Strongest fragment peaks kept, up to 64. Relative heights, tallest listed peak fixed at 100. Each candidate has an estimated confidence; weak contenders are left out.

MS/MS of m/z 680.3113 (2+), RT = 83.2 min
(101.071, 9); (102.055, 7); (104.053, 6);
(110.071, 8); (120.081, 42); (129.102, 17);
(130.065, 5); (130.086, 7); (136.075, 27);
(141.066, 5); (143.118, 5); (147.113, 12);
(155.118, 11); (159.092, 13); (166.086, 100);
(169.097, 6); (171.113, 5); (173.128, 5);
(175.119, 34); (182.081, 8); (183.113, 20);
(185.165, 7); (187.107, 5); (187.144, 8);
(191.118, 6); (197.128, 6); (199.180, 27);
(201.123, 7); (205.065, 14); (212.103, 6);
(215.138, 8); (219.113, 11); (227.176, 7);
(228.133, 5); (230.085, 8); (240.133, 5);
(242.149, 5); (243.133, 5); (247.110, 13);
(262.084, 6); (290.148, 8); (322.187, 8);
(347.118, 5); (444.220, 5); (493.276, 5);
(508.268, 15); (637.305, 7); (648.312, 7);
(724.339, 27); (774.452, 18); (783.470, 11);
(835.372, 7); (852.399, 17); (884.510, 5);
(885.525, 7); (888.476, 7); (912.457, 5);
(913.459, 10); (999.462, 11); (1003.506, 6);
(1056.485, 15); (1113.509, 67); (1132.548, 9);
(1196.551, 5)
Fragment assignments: immonium Q (101.071), immonium E (102.055), immonium M (104.053), immonium F (120.081), immonium W (159.092), y1 (175.119), b2-CH4SO (183.113), a2 (219.113), b3-CH4SO (240.133), b2 (247.110), int M[Oxidation]GG (262.084), y2 (322.187), b5-CH4SO (444.220), y3 (508.268), y4 (637.305), precursor-CH4SO 2+ (648.312), y5 (724.339), y6-NH3 (835.372), y6 (852.399), y7 (999.462), y8 (1056.485), y9 (1113.509), y10-CH4SO (1196.551)
ID: VM[Oxidation]GGFQSEWFR
P(correct): 99%
PTMs: oxidation on M2
Molecular formula: C62H86N16O17S
Calculated mass: 1358.6078 Da
Share of listed intensity explained: 45%
Bond coverage: 9 of 10
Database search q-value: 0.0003
Precursor neutral mass: 1358.608 Da
Order taken from the database: V1-M2

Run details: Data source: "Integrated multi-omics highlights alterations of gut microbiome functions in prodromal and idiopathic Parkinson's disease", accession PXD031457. Fecal proteins reduced (DTT), alkylated (iodoacetamide), SP3 bead clean-up, trypsin digestion, two peptide elution fractions; nanoLC on Acclaim PepMap C18 coupled via TriVersa NanoMate to Q Exactive HF, full MS 350-1550 m/z at 120,000 resolution, label-free. The digest was prepared with trypsin. Acquisition instrument: Q Exactive HF.